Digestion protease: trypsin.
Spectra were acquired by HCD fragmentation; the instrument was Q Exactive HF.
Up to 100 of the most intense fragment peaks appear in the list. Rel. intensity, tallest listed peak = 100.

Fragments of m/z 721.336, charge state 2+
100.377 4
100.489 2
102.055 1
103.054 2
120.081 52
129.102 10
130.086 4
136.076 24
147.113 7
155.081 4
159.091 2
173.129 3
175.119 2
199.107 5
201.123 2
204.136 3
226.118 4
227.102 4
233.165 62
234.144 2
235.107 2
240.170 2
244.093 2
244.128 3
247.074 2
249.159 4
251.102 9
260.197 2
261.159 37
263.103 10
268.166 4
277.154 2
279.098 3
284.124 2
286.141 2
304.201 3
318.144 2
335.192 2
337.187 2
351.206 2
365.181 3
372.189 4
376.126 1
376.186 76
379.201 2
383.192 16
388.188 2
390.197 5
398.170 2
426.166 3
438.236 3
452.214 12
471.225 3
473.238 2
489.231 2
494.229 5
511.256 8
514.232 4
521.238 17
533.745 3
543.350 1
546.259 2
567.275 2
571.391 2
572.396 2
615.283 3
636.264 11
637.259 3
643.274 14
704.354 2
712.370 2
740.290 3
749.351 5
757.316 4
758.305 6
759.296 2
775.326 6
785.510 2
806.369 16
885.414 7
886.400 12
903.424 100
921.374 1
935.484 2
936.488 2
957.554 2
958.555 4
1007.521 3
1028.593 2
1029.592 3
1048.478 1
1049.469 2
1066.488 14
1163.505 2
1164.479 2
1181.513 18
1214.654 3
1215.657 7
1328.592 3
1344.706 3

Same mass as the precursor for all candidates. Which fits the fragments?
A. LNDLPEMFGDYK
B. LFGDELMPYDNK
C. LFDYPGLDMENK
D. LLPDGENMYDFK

Option: C; peptide: LFDYPGLDMENK.

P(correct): 99%
Peak annotations: y1 = 147.113; y3 = 390.197; y4 = 521.238; y5 = 636.264; y6 = 749.351; y7 = 806.369; y8 = 903.424; y8++ = 452.214; y9 = 1066.488; y9++ = 533.745; y11 = 1328.592; b2 = 261.159; b3 = 376.186; b10 = 1181.513; y1-H2O = 129.102; y1-NH3 = 130.086; y2-NH3 = 244.128; y3-H2O = 372.189; y8-H2O = 885.414; y8-NH3 = 886.400; y9-H2O = 1048.478; y9-NH3 = 1049.469; y10-NH3 = 1164.479; b10-H2O = 1163.505; a2 = 233.165; internal-PG = 155.081; internal-FD-CO = 235.107; internal-EN = 244.093; internal-DM = 247.074; internal-DY-CO = 251.102; internal-FD = 263.103; internal-PGL = 268.166; internal-DY = 279.098; internal-GLD = 286.141; internal-YPG = 318.144; internal-PGLD = 383.192; internal-FDY = 426.166; internal-PGLDM = 514.232; internal-PGLDME = 643.274; immonium E = 102.055; immonium F = 120.081; immonium Y = 136.076